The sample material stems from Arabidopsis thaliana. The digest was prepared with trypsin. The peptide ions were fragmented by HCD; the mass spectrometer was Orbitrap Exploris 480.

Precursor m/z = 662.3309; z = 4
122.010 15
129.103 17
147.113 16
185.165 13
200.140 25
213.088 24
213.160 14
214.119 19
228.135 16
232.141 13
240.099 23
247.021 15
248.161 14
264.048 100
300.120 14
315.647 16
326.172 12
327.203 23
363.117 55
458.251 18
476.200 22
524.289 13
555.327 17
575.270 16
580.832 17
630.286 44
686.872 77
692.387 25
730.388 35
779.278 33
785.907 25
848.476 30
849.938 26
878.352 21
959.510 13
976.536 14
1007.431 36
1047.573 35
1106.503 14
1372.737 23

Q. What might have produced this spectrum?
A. C[+45.9877]NVLVNIEQQSPDIAQGVHGHLTK [high, 99%]

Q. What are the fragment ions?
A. 264.05 is b2+, 686.87 is y13++, 363.12 is b3+, 730.39 is y14++, 1047.57 is y10+, 848.48 is y8+, 849.94 is y16-NH3++, 200.14 is int NI-CO, 785.91 is y15-NH3++, 692.39 is y6+, 213.09 is int PD, 327.20 is int NVL, 1372.74 is y13+, 476.20 is b4+, 214.12 is int NV, 458.25 is y13+++, 555.33 is y5+, 129.10 is y1-H2O+, 580.83 is y11++, 147.11 is y1+, 228.14 is int NI, 575.27 is b5+, 122.01 is a1+, 247.02 is b2-NH3+, 248.16 is y2+, 976.54 is y9+, 213.16 is int VL, 300.12 is int SPD, 185.17 is int VL-CO, 959.51 is y9-NH3+, 524.29 is y10++, 326.17 is int PDI